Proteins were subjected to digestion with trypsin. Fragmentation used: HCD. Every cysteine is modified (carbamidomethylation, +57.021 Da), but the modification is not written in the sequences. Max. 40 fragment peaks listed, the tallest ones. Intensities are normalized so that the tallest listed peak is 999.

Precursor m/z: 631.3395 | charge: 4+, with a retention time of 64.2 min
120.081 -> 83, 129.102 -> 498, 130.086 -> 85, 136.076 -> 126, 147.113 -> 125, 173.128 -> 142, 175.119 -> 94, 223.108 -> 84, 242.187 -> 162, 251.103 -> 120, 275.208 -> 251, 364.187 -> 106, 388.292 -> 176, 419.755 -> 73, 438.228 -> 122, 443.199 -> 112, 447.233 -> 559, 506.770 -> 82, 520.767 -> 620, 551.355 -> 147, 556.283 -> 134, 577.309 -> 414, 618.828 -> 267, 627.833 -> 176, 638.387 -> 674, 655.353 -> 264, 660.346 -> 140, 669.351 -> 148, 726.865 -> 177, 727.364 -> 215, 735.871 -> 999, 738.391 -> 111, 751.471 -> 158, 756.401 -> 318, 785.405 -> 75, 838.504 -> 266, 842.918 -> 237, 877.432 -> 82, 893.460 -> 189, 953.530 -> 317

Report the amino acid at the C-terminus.
Lysine, written K.

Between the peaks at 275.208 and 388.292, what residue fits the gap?
The spacing of 113.084 matches leucine or isoleucine (L/I), whose residue mass is 113.084.

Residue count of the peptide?
It has 22 residues.

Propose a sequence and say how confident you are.
#1 [Carbamyl]-GRGELVTHFLTTDVDSLSYLKK: almost certain, 99%

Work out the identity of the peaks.
120.081 [Imm-F], 129.102 [y1-H2O], 130.086 [y1-NH3], 136.076 [Imm-Y], 147.113 [y1], 223.108 [internal SY-CO], 242.187 [internal LK], 251.103 [internal SY], 275.208 [y2], 364.187 [internal LSY], 388.292 [y3], 419.755 [y7++], 438.228 [b8-H2O++], 443.199 [b4], 447.233 [b8++], 520.767 [b9++], 551.355 [y4], 556.283 [b5], 577.309 [b10++], 618.828 [b11-H2O++], 627.833 [b11++], 638.387 [y5], 655.353 [b6], 669.351 [b12-H2O++], 726.865 [b13-H2O++], 727.364 [b13-NH3++], 735.871 [b13++], 738.391 [b7-H2O], 751.471 [y6], 756.401 [b7], 785.405 [b14++], 838.504 [y7], 842.918 [b15++], 877.432 [b16-H2O++], 893.460 [b8], 953.530 [y8]

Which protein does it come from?
Transport and Golgi organization protein 2 homolog (TANGO2, Q6ICL3), residues 87 to 108.

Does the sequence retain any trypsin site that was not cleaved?
Missed sites: 2, after R2 and K21.